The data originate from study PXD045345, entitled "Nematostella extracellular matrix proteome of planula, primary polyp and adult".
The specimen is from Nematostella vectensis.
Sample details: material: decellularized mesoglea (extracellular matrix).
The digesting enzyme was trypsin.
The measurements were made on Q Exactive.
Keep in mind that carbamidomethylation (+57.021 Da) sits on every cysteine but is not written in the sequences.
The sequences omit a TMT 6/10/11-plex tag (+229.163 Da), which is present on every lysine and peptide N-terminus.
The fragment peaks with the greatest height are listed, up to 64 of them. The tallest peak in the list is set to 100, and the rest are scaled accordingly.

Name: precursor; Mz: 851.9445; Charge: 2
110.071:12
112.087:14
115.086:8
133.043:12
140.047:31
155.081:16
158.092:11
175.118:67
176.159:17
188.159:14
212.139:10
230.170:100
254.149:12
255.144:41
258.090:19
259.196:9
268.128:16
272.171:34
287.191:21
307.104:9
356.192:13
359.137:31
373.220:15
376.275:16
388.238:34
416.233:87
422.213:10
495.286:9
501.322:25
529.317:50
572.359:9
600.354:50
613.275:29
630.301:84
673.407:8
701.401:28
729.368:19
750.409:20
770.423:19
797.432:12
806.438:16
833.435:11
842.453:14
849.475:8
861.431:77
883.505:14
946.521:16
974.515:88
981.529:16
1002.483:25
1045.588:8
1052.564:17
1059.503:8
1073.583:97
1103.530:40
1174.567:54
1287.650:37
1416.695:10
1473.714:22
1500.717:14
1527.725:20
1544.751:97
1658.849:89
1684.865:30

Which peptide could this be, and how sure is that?
GELATCIVPCTPR 0.99

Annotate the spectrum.
Imm-R-NH3 (112.09), Imm-C(cam) (133.04), y(1)-NH3 (158.09), y(1) (175.12), whole tag (230.17), y(2)-NH3 (255.14), internal PC (258.09), a(1) (259.20), y(2) (272.17), b(1) (287.19), y(3)-NH3 (356.19), internal PCT (359.14), y(3) (373.22), a(2) (388.24), b(2) (416.23), a(3) (501.32), b(3) (529.32), a(4) (572.36), b(4) (600.35), y(5)-NH3 (613.28), y(5) (630.30), a(5) (673.41), b(5) (701.40), y(6) (729.37), a(6) (833.44), y(7) (842.45), b(6) (861.43), a(7) (946.52), b(7) (974.52), y(8) (1002.48), a(8) (1045.59), b(8) (1073.58), y(9) (1103.53), y(10) (1174.57), y(11) (1287.65), y(12) (1416.70)

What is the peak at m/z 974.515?
The peak at m/z 974.515 comes from b(7), that is, the first 7 residues (GELATCI), charge 1+.

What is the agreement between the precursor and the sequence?
By calculation the m/z is 851.9445, which means an error of 0.0 ppm.

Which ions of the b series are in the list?
b1, b2, b3, b4, b5, b6, b7 and b8.